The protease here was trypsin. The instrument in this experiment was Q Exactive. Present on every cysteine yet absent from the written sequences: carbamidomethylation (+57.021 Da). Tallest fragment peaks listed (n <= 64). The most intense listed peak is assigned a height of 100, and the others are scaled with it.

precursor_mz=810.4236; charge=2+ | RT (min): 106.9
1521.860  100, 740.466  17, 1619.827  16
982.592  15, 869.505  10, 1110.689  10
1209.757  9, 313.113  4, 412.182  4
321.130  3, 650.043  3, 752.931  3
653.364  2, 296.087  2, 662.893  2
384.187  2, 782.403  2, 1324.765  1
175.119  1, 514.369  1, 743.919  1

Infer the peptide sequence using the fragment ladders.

Precursor: m/z 810.4236; charge: 2+; neutral mass: 1618.833 Da.

y series read C-terminus first; origin at water plus a proton (19.018):
y1 175.119: +156.101 = R
y(n) 514.369: +339.250 = unidentified residues
y(n) 740.466: +226.097 = possibly E + P
y(n) 869.505: +129.039 = E
y(n) 982.592: +113.087 = L/I
y(n) 1110.689: +128.097 = K
y(n) 1209.757: +99.068 = V
Remaining mass between the last y ion and MH+: 410.08 = unidentified residues

These steps get as far as [410.08]VKLE[226.097][339.250]R, leaving the gaps open. Leu and Ile weigh the same, so both are written L.

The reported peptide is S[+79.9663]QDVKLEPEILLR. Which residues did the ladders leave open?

The gap of 410.08 is S[+79.9663]QD, calculated 410.084.
The gap of 226.097 is PE, calculated 226.095.
The gap of 339.250 is ILL, calculated 339.252.
Total: 1618.833 Da calculated, 1618.833 Da from the precursor.

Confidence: 99%
Ion assignments: [(175.119, "y1"), (313.113, "b3-98"), (412.182, "b4-98"), (514.369, "y4"), (653.364, "b6-98"), (662.893, "y11(2+)"), (740.466, "y6"), (782.403, "b7-98"), (869.505, "y7"), (982.592, "y8"), (1110.689, "y9"), (1209.757, "y10")]